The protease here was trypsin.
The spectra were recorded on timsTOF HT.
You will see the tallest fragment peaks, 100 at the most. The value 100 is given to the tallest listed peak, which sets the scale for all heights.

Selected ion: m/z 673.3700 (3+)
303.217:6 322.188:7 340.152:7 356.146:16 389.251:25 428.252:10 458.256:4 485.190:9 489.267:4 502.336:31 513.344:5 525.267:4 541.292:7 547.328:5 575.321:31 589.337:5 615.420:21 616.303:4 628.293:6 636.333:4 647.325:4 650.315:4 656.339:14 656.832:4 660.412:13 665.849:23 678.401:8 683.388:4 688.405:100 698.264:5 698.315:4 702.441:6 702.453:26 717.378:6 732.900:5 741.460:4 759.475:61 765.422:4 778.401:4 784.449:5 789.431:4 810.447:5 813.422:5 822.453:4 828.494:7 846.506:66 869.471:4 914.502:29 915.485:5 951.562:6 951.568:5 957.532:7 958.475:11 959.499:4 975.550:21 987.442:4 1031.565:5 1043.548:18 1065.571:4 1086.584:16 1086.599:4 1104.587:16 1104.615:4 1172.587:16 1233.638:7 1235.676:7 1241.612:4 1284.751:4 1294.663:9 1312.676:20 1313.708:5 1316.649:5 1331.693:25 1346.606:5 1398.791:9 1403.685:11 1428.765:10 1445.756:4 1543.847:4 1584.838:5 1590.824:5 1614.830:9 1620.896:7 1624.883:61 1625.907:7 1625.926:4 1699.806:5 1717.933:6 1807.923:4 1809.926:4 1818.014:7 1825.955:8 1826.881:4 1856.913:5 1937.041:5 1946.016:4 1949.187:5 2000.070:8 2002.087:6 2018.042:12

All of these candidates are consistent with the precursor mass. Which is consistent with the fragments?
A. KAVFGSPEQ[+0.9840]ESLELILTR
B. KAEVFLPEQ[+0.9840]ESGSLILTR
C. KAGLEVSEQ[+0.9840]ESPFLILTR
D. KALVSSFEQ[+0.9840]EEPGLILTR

KAEVFLPEQ[+0.9840]ESGSLILTR, option B. Matched b and y ions stand at 6 for A, 18 for B, 4 for C and 4 for D.

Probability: 0.99
Interpreted peaks: int PEQ[+0.9840] 356.15, y3 389.25, b4 428.25, int PEQ[+0.9840]E 485.19, y4 502.34, a5 547.33, b5 575.32, y5 615.42, b12-NH3++ 650.32, a6 660.41, y12++ 665.85, b6 688.41, y6 702.45, y7-H2O 741.46, y7 759.48, y8-H2O 828.49, y8 846.51, b8 914.50, y9-H2O 957.53, y9 975.55, b9 1043.55, y10-H2O 1086.58, y10 1104.59, b10 1172.59, y11 1233.64, b11-H2O 1241.61, y12-H2O 1312.68, b12 1316.65, b13 1403.69, b17-H2O 1825.96